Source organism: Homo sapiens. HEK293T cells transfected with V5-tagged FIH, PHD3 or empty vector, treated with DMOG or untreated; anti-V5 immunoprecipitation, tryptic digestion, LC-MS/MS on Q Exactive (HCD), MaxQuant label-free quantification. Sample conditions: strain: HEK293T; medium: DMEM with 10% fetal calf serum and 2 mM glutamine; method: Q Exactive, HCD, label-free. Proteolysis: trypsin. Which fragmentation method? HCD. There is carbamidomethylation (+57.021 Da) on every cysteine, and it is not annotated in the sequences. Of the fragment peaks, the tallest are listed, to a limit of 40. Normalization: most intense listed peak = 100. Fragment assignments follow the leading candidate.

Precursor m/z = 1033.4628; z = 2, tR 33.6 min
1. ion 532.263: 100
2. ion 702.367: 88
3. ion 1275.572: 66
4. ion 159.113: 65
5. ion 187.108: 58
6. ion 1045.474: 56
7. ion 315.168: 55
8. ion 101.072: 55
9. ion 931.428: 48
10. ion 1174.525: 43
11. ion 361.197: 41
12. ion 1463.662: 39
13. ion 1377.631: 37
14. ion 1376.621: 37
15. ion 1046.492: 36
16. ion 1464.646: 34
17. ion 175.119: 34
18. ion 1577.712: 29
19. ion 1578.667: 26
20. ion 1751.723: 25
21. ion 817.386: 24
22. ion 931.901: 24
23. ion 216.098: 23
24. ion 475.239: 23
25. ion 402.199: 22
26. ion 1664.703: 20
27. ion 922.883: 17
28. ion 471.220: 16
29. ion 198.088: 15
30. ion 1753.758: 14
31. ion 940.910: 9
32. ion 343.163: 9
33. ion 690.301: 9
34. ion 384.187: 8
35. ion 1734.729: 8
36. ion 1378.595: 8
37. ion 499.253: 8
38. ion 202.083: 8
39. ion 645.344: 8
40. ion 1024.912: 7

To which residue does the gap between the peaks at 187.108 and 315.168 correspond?
That is a gap of 128.060, so it matches glutamine (Q) (residue mass 128.059).

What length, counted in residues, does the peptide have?
19 amino acid residues.

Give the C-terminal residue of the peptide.
It is arginine (R).

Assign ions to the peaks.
{"101.072": "immonium Q", "159.113": "a2", "175.119": "y1", "187.108": "b2", "198.088": "int(QS-H2O)", "202.083": "int(SN)", "216.098": "int(QS)", "315.168": "b3", "343.163": "int(N(+0.98)GLG)", "361.197": "y2", "384.187": "b4-H2O", "402.199": "b4", "471.220": "b5-H2O", "475.239": "y3", "532.263": "y4", "645.344": "y5", "690.301": "b7", "702.367": "y6", "817.386": "y7", "931.428": "y8", "931.901": "y17-NH3²⁺", "1045.474": "y9", "1174.525": "y10", "1275.572": "y11", "1376.621": "y12", "1377.631": "y12 isotope", "1463.662": "y13", "1577.712": "y14", "1664.703": "y15", "1734.729": "y16-NH3", "1751.723": "y16"}

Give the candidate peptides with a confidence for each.
SVQSSNSTTENNN(+0.98)GLGNWR (0.98)

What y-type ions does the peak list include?
y1, y2, y3, y4, y5, y6, y7, y8, y9, y10, y11, y12, y13, y14, y15 and y16.